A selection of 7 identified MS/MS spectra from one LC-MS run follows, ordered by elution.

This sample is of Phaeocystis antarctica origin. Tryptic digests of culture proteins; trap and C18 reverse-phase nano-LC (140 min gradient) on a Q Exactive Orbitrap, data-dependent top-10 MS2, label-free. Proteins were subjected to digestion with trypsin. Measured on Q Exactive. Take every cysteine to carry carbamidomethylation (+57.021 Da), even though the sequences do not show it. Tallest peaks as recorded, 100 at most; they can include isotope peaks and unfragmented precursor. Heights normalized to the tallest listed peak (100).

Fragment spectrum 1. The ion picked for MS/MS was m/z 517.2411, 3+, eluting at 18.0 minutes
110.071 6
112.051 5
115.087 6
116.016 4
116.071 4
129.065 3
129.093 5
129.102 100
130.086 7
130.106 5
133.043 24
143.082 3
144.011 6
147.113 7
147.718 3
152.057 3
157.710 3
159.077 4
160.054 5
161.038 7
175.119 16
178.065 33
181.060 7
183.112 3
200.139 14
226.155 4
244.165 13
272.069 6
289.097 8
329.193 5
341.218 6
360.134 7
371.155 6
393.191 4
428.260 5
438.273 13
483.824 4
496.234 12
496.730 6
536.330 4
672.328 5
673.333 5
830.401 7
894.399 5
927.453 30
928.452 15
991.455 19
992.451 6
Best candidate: CQAAKPSADEVM(+15.99)AR - very likely
Assignments: 175.119 is y1 | 393.191 is y3 | 894.399 is y8 | 991.455 is y9 | 496.234 is y9^2 | 289.097 is b2 | 360.134 is b3 | 329.193 is y3-CH4SO | 428.260 is y4-CH4SO | 672.328 is y6-CH4SO | 830.401 is y8-CH4SO | 927.453 is y9-CH4SO | 272.069 is b2-NH3 | 133.043 is a1 | 371.155 is PSAD internal | 673.333 is y6-CH4SO+i | 928.452 is y9-CH4SO+i | 992.451 is y9+i

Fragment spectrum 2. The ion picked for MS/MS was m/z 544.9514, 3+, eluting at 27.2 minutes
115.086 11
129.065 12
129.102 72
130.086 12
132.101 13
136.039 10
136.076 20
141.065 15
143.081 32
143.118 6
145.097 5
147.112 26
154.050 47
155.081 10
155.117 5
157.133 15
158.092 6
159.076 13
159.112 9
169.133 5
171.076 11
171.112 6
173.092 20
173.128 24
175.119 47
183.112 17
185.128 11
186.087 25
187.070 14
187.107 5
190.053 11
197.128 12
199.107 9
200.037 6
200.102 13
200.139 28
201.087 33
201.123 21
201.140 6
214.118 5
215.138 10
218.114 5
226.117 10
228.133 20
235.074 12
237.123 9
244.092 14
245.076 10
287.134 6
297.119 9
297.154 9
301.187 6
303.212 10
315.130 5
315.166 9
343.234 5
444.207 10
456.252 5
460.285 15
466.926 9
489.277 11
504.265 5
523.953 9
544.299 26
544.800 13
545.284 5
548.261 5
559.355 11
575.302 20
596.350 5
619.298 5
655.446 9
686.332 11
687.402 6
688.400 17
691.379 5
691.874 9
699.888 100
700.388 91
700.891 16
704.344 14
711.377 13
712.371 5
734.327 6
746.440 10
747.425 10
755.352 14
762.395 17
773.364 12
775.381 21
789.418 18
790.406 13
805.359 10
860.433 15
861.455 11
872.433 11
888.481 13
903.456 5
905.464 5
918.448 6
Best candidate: SM(+15.99)PVRKDDEVSVVR - very likely
Assignments: 175.119 is y1 | 460.285 is y4 | 559.355 is y5 | 688.400 is y6 | 918.448 is y8 | 699.888 is y12^2 | 466.926 is y12^3 | 235.074 is b2 | 158.092 is y1-NH3 | 691.379 is y12-NH3^2 | 171.076 is b2-CH4SO | 700.388 is y12^2+i | 700.891 is y12^2+2i

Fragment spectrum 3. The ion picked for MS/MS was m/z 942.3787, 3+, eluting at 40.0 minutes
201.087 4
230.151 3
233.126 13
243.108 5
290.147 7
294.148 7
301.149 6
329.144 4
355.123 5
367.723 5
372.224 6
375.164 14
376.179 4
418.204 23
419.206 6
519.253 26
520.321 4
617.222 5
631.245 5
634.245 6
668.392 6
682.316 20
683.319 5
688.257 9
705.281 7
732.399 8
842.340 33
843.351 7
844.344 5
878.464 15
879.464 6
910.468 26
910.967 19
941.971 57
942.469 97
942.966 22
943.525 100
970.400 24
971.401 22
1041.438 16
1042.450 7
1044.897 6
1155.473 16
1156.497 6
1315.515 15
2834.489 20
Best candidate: FDNQEAPYNSADGTCNAQCYTGADR - very likely
Assignments: 290.147 is y2 | 418.204 is y4 | 519.253 is y5 | 682.316 is y6 | 842.340 is y7 | 970.400 is y8 | 1041.438 is y9 | 1155.473 is y10 | 1315.515 is y11 | 634.245 is b5 | 705.281 is b6 | 617.222 is b5-NH3 | 688.257 is b6-NH3 | 201.087 is EA internal | 243.108 is NQ internal | 329.144 is QEA internal | 375.164 is PYN internal | 419.206 is y4+i | 683.319 is y6+i | 971.401 is y8+i | 1042.450 is y9+i

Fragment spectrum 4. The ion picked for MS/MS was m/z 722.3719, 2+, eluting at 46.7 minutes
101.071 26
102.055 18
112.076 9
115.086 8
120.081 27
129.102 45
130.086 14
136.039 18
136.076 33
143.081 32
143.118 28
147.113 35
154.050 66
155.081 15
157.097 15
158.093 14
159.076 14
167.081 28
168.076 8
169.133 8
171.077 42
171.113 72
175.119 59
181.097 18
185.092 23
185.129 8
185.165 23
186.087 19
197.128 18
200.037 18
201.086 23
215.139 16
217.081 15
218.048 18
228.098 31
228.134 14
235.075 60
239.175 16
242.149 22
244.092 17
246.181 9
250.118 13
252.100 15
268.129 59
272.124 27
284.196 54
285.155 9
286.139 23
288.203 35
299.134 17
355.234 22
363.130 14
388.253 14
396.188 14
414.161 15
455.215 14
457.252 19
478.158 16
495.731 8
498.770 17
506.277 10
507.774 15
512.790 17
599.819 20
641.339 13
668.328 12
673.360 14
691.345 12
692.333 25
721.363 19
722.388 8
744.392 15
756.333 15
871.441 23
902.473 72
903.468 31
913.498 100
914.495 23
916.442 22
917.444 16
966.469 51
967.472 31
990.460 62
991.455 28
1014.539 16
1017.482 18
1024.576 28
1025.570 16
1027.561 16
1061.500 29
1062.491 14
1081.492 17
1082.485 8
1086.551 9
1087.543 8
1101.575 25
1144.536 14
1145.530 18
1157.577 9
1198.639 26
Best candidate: GSTPSTPEEVAAAVK - near certain
Assignments: 147.113 is y1 | 246.181 is y2 | 388.253 is y4 | 913.498 is y9 | 457.252 is y9^2 | 1014.539 is y10 | 507.774 is y10^2 | 1101.575 is y11 | 1198.639 is y12 | 599.819 is y12^2 | 129.102 is y1-H2O | 130.086 is y1-NH3 | 498.770 is y10-H2O^2 | 641.339 is y13-H2O^2 | 228.098 is b3-H2O | 102.055 is imm E | 914.495 is y9+i

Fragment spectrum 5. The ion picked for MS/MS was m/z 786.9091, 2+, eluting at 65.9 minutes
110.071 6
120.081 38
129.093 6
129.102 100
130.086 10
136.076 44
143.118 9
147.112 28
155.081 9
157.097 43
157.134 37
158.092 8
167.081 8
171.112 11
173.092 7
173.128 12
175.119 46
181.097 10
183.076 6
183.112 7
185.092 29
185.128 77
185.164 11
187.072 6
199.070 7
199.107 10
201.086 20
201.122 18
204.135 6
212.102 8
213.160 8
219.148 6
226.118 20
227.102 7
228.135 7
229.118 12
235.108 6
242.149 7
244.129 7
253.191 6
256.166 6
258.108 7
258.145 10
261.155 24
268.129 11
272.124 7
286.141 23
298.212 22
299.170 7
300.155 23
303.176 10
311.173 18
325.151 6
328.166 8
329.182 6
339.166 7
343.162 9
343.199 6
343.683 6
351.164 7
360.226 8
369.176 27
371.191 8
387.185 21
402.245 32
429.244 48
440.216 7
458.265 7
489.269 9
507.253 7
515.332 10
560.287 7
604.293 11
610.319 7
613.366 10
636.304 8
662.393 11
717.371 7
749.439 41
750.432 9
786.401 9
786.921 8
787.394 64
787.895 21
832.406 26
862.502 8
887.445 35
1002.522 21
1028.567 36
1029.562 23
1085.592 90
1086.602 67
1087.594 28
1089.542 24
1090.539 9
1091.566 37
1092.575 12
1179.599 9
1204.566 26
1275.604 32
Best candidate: IAIADSGIDLDEVNK - near certain
Assignments: 147.112 is y1 | 261.155 is y2 | 360.226 is y3 | 489.269 is y4 | 604.293 is y5 | 717.371 is y6 | 832.406 is y7 | 1089.542 is y10 | 1204.566 is y11 | 1275.604 is y12 | 185.128 is b2 | 298.212 is b3 | 129.102 is y1-H2O | 130.086 is y1-NH3 | 244.129 is y2-NH3 | 343.199 is y3-NH3 | 610.319 is b7-H2O | 157.134 is a2 | 256.166 is AIA internal | 258.145 is SGI internal | 286.141 is GID internal | 300.155 is IAD internal | 325.151 is EVN-H2O internal | 343.162 is EVN internal | 371.191 is AIAD internal | 387.185 is IADS internal | 1090.539 is y10+i

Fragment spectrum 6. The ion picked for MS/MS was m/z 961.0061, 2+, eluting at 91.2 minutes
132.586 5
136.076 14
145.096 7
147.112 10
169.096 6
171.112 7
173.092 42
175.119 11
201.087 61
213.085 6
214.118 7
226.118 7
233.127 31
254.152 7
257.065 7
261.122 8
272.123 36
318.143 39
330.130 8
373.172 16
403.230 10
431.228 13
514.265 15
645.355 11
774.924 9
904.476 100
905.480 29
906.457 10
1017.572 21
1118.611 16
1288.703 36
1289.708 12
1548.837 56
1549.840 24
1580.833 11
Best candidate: AEATPYGLTLPMSETLVK - very likely
Assignments: 147.112 is y1 | 904.476 is y8 | 1017.572 is y9 | 1118.611 is y10 | 1288.703 is y12 | 1548.837 is y14 | 774.924 is y14^2 | 201.087 is b2 | 272.123 is b3 | 373.172 is b4 | 173.092 is a2 | 171.112 is GL internal | 233.127 is PY-CO internal | 261.122 is PY internal | 318.143 is PYG internal | 431.228 is PYGL internal | 645.355 is PYGLTL internal | 136.076 is imm Y | 905.480 is y8+i | 1289.708 is y12+i | 1549.840 is y14+i

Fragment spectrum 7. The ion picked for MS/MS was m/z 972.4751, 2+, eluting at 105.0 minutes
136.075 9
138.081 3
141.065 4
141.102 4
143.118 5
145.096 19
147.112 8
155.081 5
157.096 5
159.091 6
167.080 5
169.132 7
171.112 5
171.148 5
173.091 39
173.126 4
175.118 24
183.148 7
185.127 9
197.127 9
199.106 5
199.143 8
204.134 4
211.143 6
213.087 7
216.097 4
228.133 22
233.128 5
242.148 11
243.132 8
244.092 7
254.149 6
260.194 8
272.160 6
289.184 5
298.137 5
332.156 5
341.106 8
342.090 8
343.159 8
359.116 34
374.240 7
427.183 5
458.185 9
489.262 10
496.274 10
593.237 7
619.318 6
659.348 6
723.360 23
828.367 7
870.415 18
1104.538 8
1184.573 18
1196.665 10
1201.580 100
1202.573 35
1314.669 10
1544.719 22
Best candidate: TAVQDDLPSFFSFDNLK - near certain
Assignments: 147.112 is y1 | 260.194 is y2 | 374.240 is y3 | 489.262 is y4 | 723.360 is y6 | 870.415 is y7 | 1104.538 is y9 | 1201.580 is y10 | 1314.669 is y11 | 1544.719 is y13 | 173.091 is b2 | 272.160 is b3 | 1184.573 is y10-NH3 | 828.367 is y14-NH3^2 | 155.081 is b2-H2O | 254.149 is b3-H2O | 145.096 is a2 | 143.118 is AV-CO internal | 171.112 is AV internal | 183.148 is LP-CO internal | 211.143 is LP internal | 216.097 is QD-CO internal | 228.133 is VQ internal | 244.092 is QD internal | 332.156 is PSF internal | 343.159 is VQD internal | 359.116 is QDD internal | 458.185 is VQDD internal | 1202.573 is y10+i